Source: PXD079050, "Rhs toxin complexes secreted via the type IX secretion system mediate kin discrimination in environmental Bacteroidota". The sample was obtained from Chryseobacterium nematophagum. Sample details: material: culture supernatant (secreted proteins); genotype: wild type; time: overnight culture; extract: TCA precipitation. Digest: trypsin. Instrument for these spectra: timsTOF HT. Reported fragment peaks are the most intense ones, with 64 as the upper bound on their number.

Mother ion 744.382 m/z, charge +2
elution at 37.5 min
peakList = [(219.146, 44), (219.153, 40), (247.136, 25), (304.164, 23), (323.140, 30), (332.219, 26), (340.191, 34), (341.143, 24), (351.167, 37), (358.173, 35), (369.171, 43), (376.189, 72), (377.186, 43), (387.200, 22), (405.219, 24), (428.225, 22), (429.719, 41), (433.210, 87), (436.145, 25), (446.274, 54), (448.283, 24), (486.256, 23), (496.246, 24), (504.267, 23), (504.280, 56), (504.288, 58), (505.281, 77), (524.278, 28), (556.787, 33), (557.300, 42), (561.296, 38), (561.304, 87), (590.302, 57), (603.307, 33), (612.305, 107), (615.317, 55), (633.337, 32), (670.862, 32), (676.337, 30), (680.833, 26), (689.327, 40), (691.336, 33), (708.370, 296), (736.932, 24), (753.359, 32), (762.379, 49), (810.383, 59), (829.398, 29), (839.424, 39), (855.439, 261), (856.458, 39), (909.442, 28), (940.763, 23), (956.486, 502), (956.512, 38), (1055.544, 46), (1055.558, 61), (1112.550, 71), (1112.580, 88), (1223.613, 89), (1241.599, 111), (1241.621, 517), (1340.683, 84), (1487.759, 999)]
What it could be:
#1 FVEGVTFFDNKGK	0.99
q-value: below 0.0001
Measured neutral mass: 1486.749 Da
Stretches of unproven order: N10-K13
Assigned peaks: 358.17 b3-H2O, 376.19 b3, 428.23 y7++, 433.21 b4, 446.27 y4, 556.79 y10++, 561.30 y5, 612.31 y11-H2O++, 615.32 b6-H2O, 691.34 y6-NH3, 708.37 y6, 762.38 b7-H2O, 855.44 y7, 956.49 y8, 1055.56 y9, 1112.58 y10, 1223.61 y11-H2O, 1241.62 y11, 1340.68 y12, 1487.76 precursor